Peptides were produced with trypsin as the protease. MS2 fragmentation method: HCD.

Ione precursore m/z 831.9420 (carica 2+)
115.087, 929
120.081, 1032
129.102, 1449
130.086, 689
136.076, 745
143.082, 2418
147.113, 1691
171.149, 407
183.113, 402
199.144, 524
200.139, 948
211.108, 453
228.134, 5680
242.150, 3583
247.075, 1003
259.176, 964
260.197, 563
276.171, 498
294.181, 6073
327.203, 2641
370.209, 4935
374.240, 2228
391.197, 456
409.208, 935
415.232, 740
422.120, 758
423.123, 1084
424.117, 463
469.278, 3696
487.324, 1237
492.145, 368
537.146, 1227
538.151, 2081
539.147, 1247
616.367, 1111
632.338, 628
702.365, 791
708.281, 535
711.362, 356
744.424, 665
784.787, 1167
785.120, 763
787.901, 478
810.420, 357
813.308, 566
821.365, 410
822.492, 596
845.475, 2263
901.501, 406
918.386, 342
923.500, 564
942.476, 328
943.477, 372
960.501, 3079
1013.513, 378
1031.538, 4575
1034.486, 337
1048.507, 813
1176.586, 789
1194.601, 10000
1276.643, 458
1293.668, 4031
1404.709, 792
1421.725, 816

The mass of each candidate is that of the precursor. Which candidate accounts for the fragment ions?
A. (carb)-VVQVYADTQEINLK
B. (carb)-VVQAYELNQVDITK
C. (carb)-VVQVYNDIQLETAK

The answer is A. The counts of b and y ions that match are 18 for A, 7 for B and 11 for C.

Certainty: 99%
Peak identities: 147.113 (y1 +K), 260.197 (y2 +L), 374.240 (y3 +N), 487.324 (y4 +I), 616.367 (y5 +E), 744.424 (y6 +Q), 845.475 (y7 +T), 960.501 (y8 +D), 1031.538 (y9 +A), 1194.601 (y10 +Y), 1293.668 (y11 +V), 1421.725 (y12 +Q), 711.362 (y12 2+), 143.082 (b1 +(carb)-V), 242.150 (b2 +V), 370.209 (b3 +Q), 469.278 (b4 +V), 632.338 (b5 +Y), 129.102 (y1-H2O), 130.086 (y1-NH3), 943.477 (y8-NH3), 1176.586 (y10-H2O), 1276.643 (y11-NH3), 1404.709 (y12-NH3), 702.365 (y12-H2O 2+), 115.087 (a1), 200.139 (int. VQ-CO), 228.134 (int. VQ), 327.203 (int. VQV), 391.197 (int. QVY), 136.076 (immonium Y)